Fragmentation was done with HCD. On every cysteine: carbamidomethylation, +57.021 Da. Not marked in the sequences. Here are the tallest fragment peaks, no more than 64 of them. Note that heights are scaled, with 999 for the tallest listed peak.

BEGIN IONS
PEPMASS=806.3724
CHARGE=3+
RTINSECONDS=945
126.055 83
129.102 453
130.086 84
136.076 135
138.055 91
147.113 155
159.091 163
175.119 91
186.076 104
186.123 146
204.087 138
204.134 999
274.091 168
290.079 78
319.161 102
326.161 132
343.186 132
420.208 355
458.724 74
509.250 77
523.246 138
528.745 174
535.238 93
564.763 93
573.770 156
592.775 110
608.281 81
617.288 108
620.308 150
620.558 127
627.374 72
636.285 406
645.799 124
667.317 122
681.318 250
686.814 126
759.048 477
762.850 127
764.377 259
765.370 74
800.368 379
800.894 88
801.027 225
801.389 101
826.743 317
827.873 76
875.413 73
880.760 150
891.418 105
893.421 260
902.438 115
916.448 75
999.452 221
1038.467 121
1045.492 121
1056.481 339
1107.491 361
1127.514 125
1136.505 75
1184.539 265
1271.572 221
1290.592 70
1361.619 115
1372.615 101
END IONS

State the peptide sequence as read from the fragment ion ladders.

Taking the precursor at m/z 806.3724 with its charge of 3+, we get a neutral mass of 2416.095 Da.

Reading from the C-terminal end, the y series starts at water plus a proton (19.018):
y1 147.113: +128.095 = K
y2 204.134: +57.021 = G
y3 319.161: +115.027 = D
y4 420.208: +101.047 = T
y5 535.238: +115.030 = D
y6 636.285: +101.047 = T
y7 764.377: +128.092 = K
y8 893.421: +129.044 = E
y9 1056.481: +163.060 = Y
y10 1127.514: +71.033 = A
y11 1184.539: +57.025 = G
y12 1271.572: +87.033 = S
y13 1372.615: +101.043 = T
From the last y ion to the intact peptide (MH+): 1044.49 = an unresolved gap

b series read N-terminus first; origin at a proton (1.007):
b2 343.186: +342.179 = a gap, perhaps R + W
b? 627.374: +284.188 = a gap, perhaps K + R
b? 916.448: +289.074 = a gap, perhaps C(+57.02) + E
b? 1045.492: +129.044 = E
b? 1290.592: +245.100 = a gap, perhaps M + N
b? 1361.619: +71.027 = A

Reading, N- to C-terminus: [342.179][284.188][289.074]ETSGAYEKTDTDGK (unresolved stretches are given as masses).

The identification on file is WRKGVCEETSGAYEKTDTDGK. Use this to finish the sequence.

The gap of 342.179 is WR, calculated 342.180.
The gap of 284.188 is KGV, calculated 284.185.
The gap of 289.074 is C[Carbamidomethyl]E, calculated 289.073.
Calculated mass 2416.097 Da; observed 2416.095 Da.

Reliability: 99%
Labelled peaks:
- y1-18, 129.102
- y1-17, 130.086
- immonium Y, 136.076
- y1, 147.113
- immonium W, 159.091
- y2-18, 186.123
- y2, 204.134
- internal-CE, 290.079
- y3, 319.161
- b2-17, 326.161
- b2, 343.186
- y4, 420.208
- b7^2+, 458.724
- b8^2+, 523.246
- y9^2+, 528.745
- y5, 535.238
- b9-18^2+, 564.763
- b9^2+, 573.770
- y11^2+, 592.775
- b10-18^2+, 608.281
- b10^2+, 617.288
- b5, 627.374
- y6, 636.285
- b11^2+, 645.799
- b12^2+, 681.318
- y13^2+, 686.814
- b13^2+, 762.850
- y7, 764.377
- prec-18^3+, 800.368
- y8-18, 875.413
- b15^2+, 891.418
- y8, 893.421
- b7, 916.448
- b17^2+, 999.452
- y9-18, 1038.467
- b8, 1045.492
- y9, 1056.481
- b19^2+, 1107.491
- y10, 1127.514
- y11, 1184.539
- y12, 1271.572
- b11, 1290.592
- b12, 1361.619
- y13, 1372.615